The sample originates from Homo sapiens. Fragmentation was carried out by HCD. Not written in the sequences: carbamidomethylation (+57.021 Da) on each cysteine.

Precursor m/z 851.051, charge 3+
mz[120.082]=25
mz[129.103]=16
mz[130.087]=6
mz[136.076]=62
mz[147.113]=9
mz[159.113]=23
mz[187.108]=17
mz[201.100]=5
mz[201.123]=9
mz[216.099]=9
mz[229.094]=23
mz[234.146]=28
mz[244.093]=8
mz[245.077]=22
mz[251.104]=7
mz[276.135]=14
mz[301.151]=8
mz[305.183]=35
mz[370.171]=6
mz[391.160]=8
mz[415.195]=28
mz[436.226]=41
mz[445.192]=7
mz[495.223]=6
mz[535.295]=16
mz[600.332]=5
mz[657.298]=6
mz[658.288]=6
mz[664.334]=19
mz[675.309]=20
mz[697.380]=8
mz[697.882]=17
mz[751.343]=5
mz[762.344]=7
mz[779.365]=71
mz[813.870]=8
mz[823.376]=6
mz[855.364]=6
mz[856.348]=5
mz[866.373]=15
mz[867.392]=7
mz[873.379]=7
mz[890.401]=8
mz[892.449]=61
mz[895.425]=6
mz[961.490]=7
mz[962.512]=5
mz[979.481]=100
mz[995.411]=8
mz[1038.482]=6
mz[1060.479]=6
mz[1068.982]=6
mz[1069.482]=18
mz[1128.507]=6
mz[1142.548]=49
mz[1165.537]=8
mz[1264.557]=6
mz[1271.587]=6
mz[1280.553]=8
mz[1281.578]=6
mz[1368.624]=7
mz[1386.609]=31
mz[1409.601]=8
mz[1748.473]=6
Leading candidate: SVNNPYSQFQDEYSLDEVMASK, probability 0.99
PTMs: none
Chemical formula: C110H163N27O41S
Theoretical neutral mass: 2550.1220 Da
Backbone bonds with an ion: 18 of 21
From protein: Sterol carrier protein 2 (SCP2, P22307)
Taxon: Homo sapiens
Precursor neutral mass: 2550.131 Da
Matched peaks:
| m/z | ion |
|---|---|
| 120.082 | imm. F |
| 129.103 | y1-H2O |
| 130.087 | y1-NH3 |
| 136.076 | imm. Y |
| 147.113 | y1 |
| 159.113 | a2 |
| 187.108 | b2 |
| 201.100 | internal NN-CO |
| 201.123 | internal SL |
| 216.099 | internal SQ |
| 229.094 | internal NN |
| 234.146 | y2 |
| 244.093 | internal QD |
| 245.077 | internal DE |
| 251.104 | internal YS |
| 276.135 | internal QF |
| 301.151 | b3 |
| 305.183 | y3 |
| 391.160 | internal FQD |
| 415.195 | b4 |
| 436.226 | y4 |
| 445.192 | internal SLDE |
| 495.223 | b5-NH3 |
| 535.295 | y5 |
| 657.298 | b6-H2O |
| 658.288 | b6-NH3 |
| 664.334 | y6 |
| 675.309 | b6 |
| 751.343 | internal PYSQFQ |
| 762.344 | b7 |
| 779.365 | y7 |
| 873.379 | b8-NH3 |
| 890.401 | b8 |
| 892.449 | y8 |
| 979.481 | y9 |
| 1060.479 | y18-NH3++ |
| 1068.982 | y18++ |
| 1142.548 | y10 |
| 1165.537 | b10 |
| 1271.587 | y11 |
| 1280.553 | b11 |
| 1368.624 | y12-H2O |
| 1386.609 | y12 |
| 1409.601 | b12 |